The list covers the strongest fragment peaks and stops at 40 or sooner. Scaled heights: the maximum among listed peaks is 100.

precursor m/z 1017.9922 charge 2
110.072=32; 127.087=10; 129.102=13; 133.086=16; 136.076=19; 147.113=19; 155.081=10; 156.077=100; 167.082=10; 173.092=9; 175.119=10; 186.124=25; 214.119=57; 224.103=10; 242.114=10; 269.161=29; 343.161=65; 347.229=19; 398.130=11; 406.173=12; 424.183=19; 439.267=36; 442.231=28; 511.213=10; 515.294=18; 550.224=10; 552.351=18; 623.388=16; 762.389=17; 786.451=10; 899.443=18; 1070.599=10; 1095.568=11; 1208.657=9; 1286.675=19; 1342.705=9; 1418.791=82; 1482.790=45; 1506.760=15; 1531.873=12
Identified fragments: 156.077 (y1+), 269.161 (y2+), 439.267 (y4+), 552.351 (y5+), 623.388 (y6+), 786.451 (y7+), 1070.599 (y11+), 1286.675 (y13+), 1506.760 (y15+), 424.183 (b5-H2O+), 511.213 (b6-H2O+), 173.092 (a2+), 224.103 (int(GPS-H2O)), 242.114 (int(GPS)), 110.072 (imm(H)), 136.076 (imm(Y))
Best hit: EAGPSSGYSEGGGLYALGLIH, fairly confident
Modified residues: none
Elemental formula: C90H135N23O31
Theoretical neutral mass: 2033.9694 Da
Cleavages seen: 9 of 20
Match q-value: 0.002
Protein match: 26S proteasome non-ATPase regulatory subunit 1 (LOC118267453, A0A2H1W0Q6)
Organism: Spodoptera frugiperda
Measured neutral mass: 2033.970 Da
Order not shown by the fragments: E1-S6, G7-Y8, S9-E10, G11-L14, G18-L19

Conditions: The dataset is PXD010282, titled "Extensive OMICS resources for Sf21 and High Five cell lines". The study covers Spodoptera frugiperda and Trichoplusia ni. Recorded for this sample: strain: Sf21; material: cells; extract: tryptic peptides, high pH reversed-phase prefractionated; method: MaxQuant Andromeda peak list, HCD FTMS. The peptides come from proteins digested with trypsin. Note that fragments of known charge are reported as if singly charged.